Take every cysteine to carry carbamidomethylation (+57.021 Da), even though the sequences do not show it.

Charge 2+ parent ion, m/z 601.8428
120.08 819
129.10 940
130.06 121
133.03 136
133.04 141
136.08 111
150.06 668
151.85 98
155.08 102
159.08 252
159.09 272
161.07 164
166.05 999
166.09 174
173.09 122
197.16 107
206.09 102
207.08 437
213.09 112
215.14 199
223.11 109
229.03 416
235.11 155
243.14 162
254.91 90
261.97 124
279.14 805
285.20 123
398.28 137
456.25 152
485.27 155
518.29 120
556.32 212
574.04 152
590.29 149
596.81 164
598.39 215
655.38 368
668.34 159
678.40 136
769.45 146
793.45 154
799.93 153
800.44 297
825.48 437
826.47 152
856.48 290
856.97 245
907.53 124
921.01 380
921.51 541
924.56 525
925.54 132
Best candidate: KADGLAVIGVLM[Oxidation] (99%)
Modifications: oxidation on M12
Molecular formula: C53H95N13O16S
Intensity explained: 28%
Bonds covered: 6 of 11
Protein: Carbonic anhydrase 1 (CA1, P00915)
Position in protein: 138-149
Species: Homo sapiens
Order taken from the database: K1-L5, I8-G9
Fragment matches:
* 166.05 = y1
* 215.14 = y2-CH4SO
* 279.14 = y2
* 485.27 = b5
* 556.32 = b6
* 655.38 = b7
* 825.48 = b9
* 907.53 = b10-NH3
* 924.56 = b10

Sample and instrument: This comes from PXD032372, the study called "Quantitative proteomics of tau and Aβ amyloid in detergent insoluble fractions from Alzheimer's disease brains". The origin of the sample is Homo sapiens. The sample: material: frontal cortex; clinical group: Alzheimer's disease. The protein sample was treated with Lys-N for digestion. Spectra from Orbitrap Eclipse, fragmentation method HCD.